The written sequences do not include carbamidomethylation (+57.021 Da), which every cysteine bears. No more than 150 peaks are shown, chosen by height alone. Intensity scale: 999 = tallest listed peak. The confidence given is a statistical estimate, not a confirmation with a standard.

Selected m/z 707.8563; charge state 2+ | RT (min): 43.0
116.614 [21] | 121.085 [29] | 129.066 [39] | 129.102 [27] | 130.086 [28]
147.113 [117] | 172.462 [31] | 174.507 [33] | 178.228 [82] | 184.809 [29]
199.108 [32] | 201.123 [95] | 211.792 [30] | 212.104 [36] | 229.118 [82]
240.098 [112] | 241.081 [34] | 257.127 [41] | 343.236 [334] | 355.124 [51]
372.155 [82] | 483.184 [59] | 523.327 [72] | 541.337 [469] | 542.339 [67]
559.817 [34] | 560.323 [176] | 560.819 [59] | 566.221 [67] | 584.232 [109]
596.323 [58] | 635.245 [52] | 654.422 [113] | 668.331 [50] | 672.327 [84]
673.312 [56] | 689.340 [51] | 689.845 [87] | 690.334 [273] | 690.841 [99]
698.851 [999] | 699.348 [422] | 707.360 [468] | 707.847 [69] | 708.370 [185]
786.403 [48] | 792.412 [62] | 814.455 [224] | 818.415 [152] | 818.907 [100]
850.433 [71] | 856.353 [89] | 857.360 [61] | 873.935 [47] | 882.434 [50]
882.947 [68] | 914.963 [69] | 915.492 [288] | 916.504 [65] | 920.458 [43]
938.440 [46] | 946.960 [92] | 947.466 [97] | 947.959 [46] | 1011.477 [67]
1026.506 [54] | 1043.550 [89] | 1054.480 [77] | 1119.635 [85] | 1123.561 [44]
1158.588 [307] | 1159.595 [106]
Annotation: y1-H2O at 129.102, y1-NH3 at 130.086, y1 at 147.113, internal PT at 199.108, b2-NH3 at 240.098, b2 at 257.127, y3 at 343.236, b3-NH3 at 355.124, b3 at 372.155, b4-NH3 at 483.184, y5-H2O at 523.327, y5 at 541.337, y5+i at 542.339, b5-NH3 at 584.232, y6 at 654.422, p-H2O(2+) at 698.851, p-H2O(2+)+i at 699.348, y7 at 814.455, b7-H2O at 856.353, b7-H2O+i at 857.360, y8 at 915.492, y9 at 1043.550, b9-H2O at 1054.480, y10 at 1158.588, y10+i at 1159.595
Leading candidate: QQDQTCIPTPVK
Probability correct: 99%
Alternative assignments: nothing close
Modifications: only the fixed ones | Precursor error: +4.1 ppm | Bond coverage: 8 of 11 | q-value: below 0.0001

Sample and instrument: The digest was prepared with trypsin. Instrument and fragmentation method: Orbitrap Fusion Lumos, HCD.